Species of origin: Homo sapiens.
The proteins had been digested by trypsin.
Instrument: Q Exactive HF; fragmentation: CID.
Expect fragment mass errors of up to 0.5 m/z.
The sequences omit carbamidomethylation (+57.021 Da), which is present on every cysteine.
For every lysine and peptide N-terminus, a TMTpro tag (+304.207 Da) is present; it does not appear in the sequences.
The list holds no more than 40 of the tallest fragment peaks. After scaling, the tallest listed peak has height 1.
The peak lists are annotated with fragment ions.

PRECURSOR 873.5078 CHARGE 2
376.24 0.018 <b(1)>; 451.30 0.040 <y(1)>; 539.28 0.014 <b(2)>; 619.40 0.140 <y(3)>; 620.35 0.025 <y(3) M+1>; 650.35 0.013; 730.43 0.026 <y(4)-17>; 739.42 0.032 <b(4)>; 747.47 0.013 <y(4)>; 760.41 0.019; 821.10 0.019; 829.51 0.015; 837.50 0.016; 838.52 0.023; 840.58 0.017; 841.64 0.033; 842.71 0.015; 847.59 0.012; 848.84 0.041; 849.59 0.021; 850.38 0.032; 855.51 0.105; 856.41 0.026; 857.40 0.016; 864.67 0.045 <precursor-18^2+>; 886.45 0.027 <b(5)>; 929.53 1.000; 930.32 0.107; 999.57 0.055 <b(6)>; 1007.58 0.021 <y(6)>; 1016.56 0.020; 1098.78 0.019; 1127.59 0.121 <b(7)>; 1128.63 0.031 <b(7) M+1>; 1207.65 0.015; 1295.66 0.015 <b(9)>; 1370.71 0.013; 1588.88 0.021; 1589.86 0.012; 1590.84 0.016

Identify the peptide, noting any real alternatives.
{"AYAEFLQPAK": "very high"}

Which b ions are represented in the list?
b1, b2, b4, b5, b6, b7 and b9.

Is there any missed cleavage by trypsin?
There are none.

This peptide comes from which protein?
Coiled-coil domain-containing protein R3HCC1L (R3HCC1L, Q7Z5L2), residues 721 to 730.